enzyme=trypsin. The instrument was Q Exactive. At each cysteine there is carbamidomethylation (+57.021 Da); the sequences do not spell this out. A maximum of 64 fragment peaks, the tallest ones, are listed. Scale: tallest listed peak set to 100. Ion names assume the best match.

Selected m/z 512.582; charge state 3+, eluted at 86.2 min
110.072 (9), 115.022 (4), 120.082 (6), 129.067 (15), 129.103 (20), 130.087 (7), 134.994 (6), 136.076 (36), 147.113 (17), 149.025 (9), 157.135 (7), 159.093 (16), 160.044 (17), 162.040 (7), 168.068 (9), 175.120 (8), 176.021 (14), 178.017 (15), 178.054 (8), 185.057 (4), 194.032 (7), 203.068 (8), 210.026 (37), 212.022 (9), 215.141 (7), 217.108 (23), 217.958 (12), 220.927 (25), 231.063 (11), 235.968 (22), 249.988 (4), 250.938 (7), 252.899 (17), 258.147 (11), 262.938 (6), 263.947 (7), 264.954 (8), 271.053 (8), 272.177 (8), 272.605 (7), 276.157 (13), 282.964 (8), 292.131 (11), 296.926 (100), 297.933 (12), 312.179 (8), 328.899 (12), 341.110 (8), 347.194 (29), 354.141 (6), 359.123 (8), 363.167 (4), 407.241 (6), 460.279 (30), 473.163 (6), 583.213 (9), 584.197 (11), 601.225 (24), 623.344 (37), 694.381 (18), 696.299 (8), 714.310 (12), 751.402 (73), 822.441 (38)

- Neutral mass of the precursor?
  Computed: 1534.724 Da. Method: (m/z − 1.00728) × 3.

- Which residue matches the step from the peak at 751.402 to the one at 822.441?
  The peaks are 71.039 apart, matching alanine (A) with residue mass 71.037.

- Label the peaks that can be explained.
  y1	147.113
y2	276.157
y3	347.194
y4	460.279
y5	623.344
y5++	312.179
y6	694.381
y7	751.402
y8	822.441
b2	231.063
b3	359.123
b6	601.225
b7	714.310
y1-H2O	129.103
y1-NH3	130.087
y2-H2O	258.147
b3-H2O	341.110
b6-H2O	583.213
b6-NH3	584.197
b7-H2O	696.299
a2	203.068
internal AG	129.067
internal GAY	292.131
internal AGAY	363.167
Y immonium	136.076

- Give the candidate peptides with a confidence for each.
  - DDQQGGIAGAYLAEK (very high)